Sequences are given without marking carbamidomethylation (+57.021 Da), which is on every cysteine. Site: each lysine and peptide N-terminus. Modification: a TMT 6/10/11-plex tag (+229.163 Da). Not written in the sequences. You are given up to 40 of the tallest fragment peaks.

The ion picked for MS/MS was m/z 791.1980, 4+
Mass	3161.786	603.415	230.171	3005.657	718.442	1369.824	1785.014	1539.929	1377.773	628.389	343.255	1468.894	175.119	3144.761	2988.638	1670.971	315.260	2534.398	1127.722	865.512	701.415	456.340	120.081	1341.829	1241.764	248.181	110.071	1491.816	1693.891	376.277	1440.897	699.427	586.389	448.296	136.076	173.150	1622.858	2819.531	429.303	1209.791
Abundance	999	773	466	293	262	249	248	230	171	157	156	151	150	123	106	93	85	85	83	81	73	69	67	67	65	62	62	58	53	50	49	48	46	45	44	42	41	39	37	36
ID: LIGDAAKNQVAMNPTNTVFDAKR
Confidence in the match: very high, 99%
Modified residues: only the fixed ones | Molecular formula: C130[13C]12H236N35[15N]3O40S | Monoisotopic mass: 3160.7635 Da | Precursor error: -0.2 ppm | Share of listed intensity explained: 86% | Bond coverage: 15 of 22 | Species: Homo sapiens | Measured neutral mass: 3160.763 Da | Order not shown by the fragments: G3-D4, A6-K7, P14-V18, A21-K22
Interpreted peaks:
y1: 175.119
y3: 603.415
y4: 718.442
y5: 865.512
y10: 1377.773
y11: 1491.816
y12: 1622.858
y13: 1693.891
y19: 2534.398
y22: 2819.531
b1: 343.255
b2: 456.340
b4: 628.389
b5: 699.427
b7: 1127.722
b8: 1241.764
b9: 1369.824
b10: 1468.894
b11: 1539.929
b12: 1670.971
b13: 1785.014
y3-NH3: 586.389
y4-NH3: 701.415
a1: 315.260
a9: 1341.829
a10: 1440.897
prec: 3161.786
int AK: 429.303
Imm-F: 120.081
cleaved tag: 230.171

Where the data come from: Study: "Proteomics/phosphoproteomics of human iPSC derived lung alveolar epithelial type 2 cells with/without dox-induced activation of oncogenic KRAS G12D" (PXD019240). The specimen is from Homo sapiens. Sample details: strain: iPSC line with NKX2-1 GFP and SFTPC tdTomato reporters; material: iPSC-derived alveolar epithelial type 2 cells; genotype: doxycycline-inducible KRAS G12D in AAVS1; extract: whole proteome; tmt mix: doxycycline vs vehicle. Proteins were proteolysed with trypsin. The spectra were recorded on Q Exactive HF-X. Note that fragments of known charge are reported as if singly charged.